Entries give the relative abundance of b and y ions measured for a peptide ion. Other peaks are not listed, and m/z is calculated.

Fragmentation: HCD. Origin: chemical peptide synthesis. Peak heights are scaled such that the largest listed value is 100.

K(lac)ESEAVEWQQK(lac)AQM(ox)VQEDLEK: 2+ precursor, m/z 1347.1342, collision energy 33
```text
147.113: 15 (y1)
276.155: 21 (y2)
330.166: 100 (b2)
389.239: 16 (y3)
417.198: 48 (b3)
504.266: 31 (y4)
546.241: 33 (b4)
617.278: 43 (b5)
633.309: 43 (y5)
716.346: 36 (b6)
744.354: 25 (b11^2+)
761.368: 56 (y6)
845.389: 23 (b7)
860.436: 34 (y7)
1007.471: 31 (y8)
1031.468: 13 (b8)
1135.530: 29 (y9)
1159.527: 8 (b9)
1206.567: 57 (y10)
1406.683: 36 (y11)
1534.742: 13 (y12)
1662.800: 12 (y13)
1848.880: 15 (y14)
1977.922: 8 (y15)
```

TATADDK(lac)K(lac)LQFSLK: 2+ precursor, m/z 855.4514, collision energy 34
```text
147.113: 50 (y1)
173.092: 100 (b2)
260.197: 21 (y2)
274.140: 35 (b3)
345.177: 6 (b4)
347.229: 58 (y3)
494.297: 64 (y4)
568.340: 5 (y8^2+)
622.356: 51 (y5)
735.440: 80 (y6)
935.556: 63 (y7)
975.463: 4 (b8)
1135.672: 29 (y8)
1250.699: 36 (y9)
1365.726: 57 (y10)
1436.763: 30 (y11)
1537.811: 13 (y12)
```

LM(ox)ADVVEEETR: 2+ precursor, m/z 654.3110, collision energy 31
```text
175.119: 34 (y1)
261.127: 36 (b2)
276.167: 26 (y2)
332.164: 12 (b3)
405.209: 8 (y3)
447.191: 15 (b4)
534.252: 12 (y4)
546.259: 5 (b5)
597.769: 4 (y10^2+)
645.328: 8 (b6)
663.294: 35 (y5)
762.363: 59 (y6)
774.370: 3 (b7)
861.431: 34 (y7)
903.413: 1 (b8)
976.458: 42 (y8)
1032.455: 2 (b9)
1047.495: 100 (y9)
1194.531: 8 (y10)
```

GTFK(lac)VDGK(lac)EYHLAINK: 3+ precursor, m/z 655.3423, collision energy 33
```text
131.081: 19 (y2^2+)
147.113: 42 (y1)
159.076: 15 (b2)
261.156: 76 (y2)
306.145: 4 (b3)
348.214: 4 (y6^2+)
374.240: 22 (y3)
445.277: 38 (y4)
494.267: 4 (y8^2+)
506.261: 17 (b4)
558.361: 26 (y5)
594.325: 7 (y9^2+)
605.329: 5 (b5)
622.835: 57 (y10^2+)
680.349: 100 (y11^2+)
695.420: 36 (y6)
729.883: 81 (y12^2+)
829.941: 30 (y13^2+)
858.483: 36 (y7)
987.526: 36 (y8)
1187.642: 7 (y9)
1244.663: 23 (y10)
1359.690: 34 (y11)
1458.759: 11 (y12)
```

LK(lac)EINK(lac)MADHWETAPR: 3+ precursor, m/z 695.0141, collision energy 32
```text
175.119: 90 (y1)
272.172: 78 (y2)
314.207: 95 (b2)
343.209: 18 (y3)
380.193: 6 (y6^2+)
443.250: 33 (b3)
444.257: 25 (y4)
448.722: 16 (y7^2+)
501.270: 100 (b7^2+)
506.236: 8 (y8^2+)
536.789: 2 (b8^2+)
541.754: 7 (y9^2+)
556.334: 2 (b4)
573.299: 30 (y5)
607.275: 12 (y10^2+)
662.832: 13 (b10^2+)
670.377: 4 (b5)
707.333: 28 (y11^2+)
759.378: 76 (y6)
764.354: 69 (y12^2+)
820.393: 10 (b12^2+)
820.896: 88 (y13^2+)
885.417: 62 (y14^2+)
896.437: 53 (y7)
985.475: 4 (y15^2+)
1001.534: 12 (b7)
1011.464: 13 (y8)
1072.571: 10 (b8)
1082.501: 45 (y9)
1213.542: 40 (y10)
1413.658: 7 (y11)
1527.701: 4 (y12)
```

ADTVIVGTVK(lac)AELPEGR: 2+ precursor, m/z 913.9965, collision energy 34
```text
175.119: 30 (y1)
187.071: 5 (b2)
232.140: 19 (y2)
288.119: 31 (b3)
387.187: 35 (b4)
458.236: 43 (y4)
486.261: 6 (y8^2+)
500.271: 14 (b5)
571.320: 22 (y5)
599.340: 4 (b6)
700.362: 8 (y6)
757.409: 3 (b8)
771.400: 29 (y7)
971.516: 40 (y8)
1070.584: 19 (y9)
1171.632: 18 (y10)
1228.653: 100 (y11)
1327.722: 63 (y12)
1440.806: 24 (y13)
```

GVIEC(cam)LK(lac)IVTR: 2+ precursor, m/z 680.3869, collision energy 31
```text
157.097: 73 (b2)
175.119: 53 (y1)
270.181: 55 (b3)
276.167: 67 (y2)
344.721: 3 (y5^2+)
375.235: 66 (y3)
399.224: 13 (b4)
488.319: 89 (y4)
542.807: 1 (b9^2+)
545.800: 1 (y8^2+)
559.254: 2 (b5)
672.339: 3 (b6)
688.435: 100 (y5)
801.519: 56 (y6)
872.455: 1 (b7)
985.539: 1 (b8)
1203.677: 1 (y9)
```

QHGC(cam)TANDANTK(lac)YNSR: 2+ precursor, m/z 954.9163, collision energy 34
```text
175.119: 61 (y1)
539.257: 61 (y4)
1025.501: 60 (y8)
1254.571: 100 (y10)
1325.608: 62 (y11)
```

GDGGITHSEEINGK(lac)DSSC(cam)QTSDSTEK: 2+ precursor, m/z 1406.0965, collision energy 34
```text
147.113: 36 (y1)
173.056: 48 (b2)
230.077: 100 (b3)
276.155: 47 (y2)
377.203: 43 (y3)
```

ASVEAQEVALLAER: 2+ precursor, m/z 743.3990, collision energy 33
```text
175.119: 100 (y1)
258.145: 21 (b3)
304.162: 10 (y2)
375.199: 15 (y3)
387.187: 14 (b4)
488.283: 15 (y4)
601.367: 17 (y5)
672.404: 38 (y6)
771.472: 35 (y7)
900.515: 50 (y8)
1028.573: 55 (y9)
1099.611: 44 (y10)
1228.653: 34 (y11)
```

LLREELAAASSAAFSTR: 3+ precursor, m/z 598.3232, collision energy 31
```text
175.119: 49 (y1)
227.175: 7 (b2)
255.637: 2 (y4^2+)
321.184: 4 (b5^2+)
326.674: 1 (y6^2+)
363.199: 24 (y3)
377.727: 4 (b6^2+)
383.277: 4 (b3)
413.245: 15 (b7^2+)
448.764: 34 (b8^2+)
484.282: 12 (b9^2+)
510.267: 44 (y4)
527.798: 1 (b10^2+)
581.304: 100 (y5)
641.362: 13 (b5)
652.341: 43 (y6)
739.373: 48 (y7)
754.446: 14 (b6)
825.483: 36 (b7)
826.405: 43 (y8)
840.439: 2 (y16^2+)
896.520: 50 (b8)
897.442: 23 (y9)
967.557: 14 (b9)
968.480: 6 (y10)
1054.589: 3 (b10)
1141.621: 3 (b11)
1212.658: 1 (b12)
1283.695: 1 (b13)
```

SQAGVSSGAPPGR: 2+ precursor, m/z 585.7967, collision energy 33
```text
175.119: 3 (y1)
216.098: 58 (b2)
232.140: 2 (y2)
287.135: 12 (b3)
329.193: 5 (y3)
344.156: 12 (b4)
426.246: 55 (y4)
443.225: 5 (b5)
497.283: 8 (y5)
530.257: 3 (b6)
554.305: 23 (y6)
641.337: 31 (y7)
728.369: 100 (y8)
827.437: 14 (y9)
884.458: 49 (y10)
955.496: 70 (y11)
```

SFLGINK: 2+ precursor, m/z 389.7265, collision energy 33
```text
147.113: 34 (y1)
235.108: 35 (b2)
261.156: 100 (y2)
348.192: 7 (b3)
374.240: 16 (y3)
431.261: 66 (y4)
518.297: 2 (b5)
544.345: 55 (y5)
691.414: 2 (y6)
```